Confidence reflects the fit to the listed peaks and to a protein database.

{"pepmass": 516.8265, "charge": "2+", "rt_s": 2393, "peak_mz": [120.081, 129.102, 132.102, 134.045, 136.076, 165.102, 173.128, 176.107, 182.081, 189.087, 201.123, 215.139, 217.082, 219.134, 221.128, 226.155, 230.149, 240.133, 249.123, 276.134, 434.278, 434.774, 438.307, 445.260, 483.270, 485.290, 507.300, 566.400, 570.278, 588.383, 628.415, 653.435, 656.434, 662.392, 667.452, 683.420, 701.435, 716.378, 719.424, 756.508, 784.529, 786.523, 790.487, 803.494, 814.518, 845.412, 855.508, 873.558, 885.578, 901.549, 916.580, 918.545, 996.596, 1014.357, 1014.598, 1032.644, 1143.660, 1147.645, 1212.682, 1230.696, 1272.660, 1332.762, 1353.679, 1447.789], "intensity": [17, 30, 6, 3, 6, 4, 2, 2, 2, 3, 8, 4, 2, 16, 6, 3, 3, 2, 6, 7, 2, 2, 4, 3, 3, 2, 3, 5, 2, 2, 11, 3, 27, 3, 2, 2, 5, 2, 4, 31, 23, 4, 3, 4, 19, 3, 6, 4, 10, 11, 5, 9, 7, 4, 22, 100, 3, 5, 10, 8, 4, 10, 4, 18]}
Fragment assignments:
132.10: y(1) +L
219.13: y(2) +S
656.43: y(6)
784.53: y(7) +K
885.58: y(8) +T
249.12: b(2) +FT
701.44: b(6)
814.52: b(7) +I
901.55: b(8) +S
201.12: y(2)-H2O
434.77: y(8)-NH3²⁺
683.42: b(6)-H2O
221.13: a(2)
786.52: a(7)
873.56: a(8)
1032.64: prec
438.31: internal PKVI
120.08: Imm-F
Proposed sequence: FTKPKVISL
P(correct): 0.99
Elemental formula: C50H85N11O12; Intensity explained: 49%; Bonds covered: 6 of 8; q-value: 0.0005; Neutral mass: 1031.638 Da

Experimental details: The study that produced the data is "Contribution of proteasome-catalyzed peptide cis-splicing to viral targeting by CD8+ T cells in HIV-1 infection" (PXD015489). The biological material was derived from Homo sapiens. The study asks whether proteasome-catalyzed peptide cis-splicing generates HLA class I-bound HIV-1 epitopes on infected cells. HLA-I peptides were immunoprecipitated from HIV-1-infected and uninfected human cell lines (C8166 T cells and CD4.221 single HLA allele transfectants) and sequenced de novo by LC-MS/MS to find spliced viral peptides. Take into account that no protease digestion was applied to these peptides. Tandem mass spectra were obtained on Orbitrap Fusion Lumos.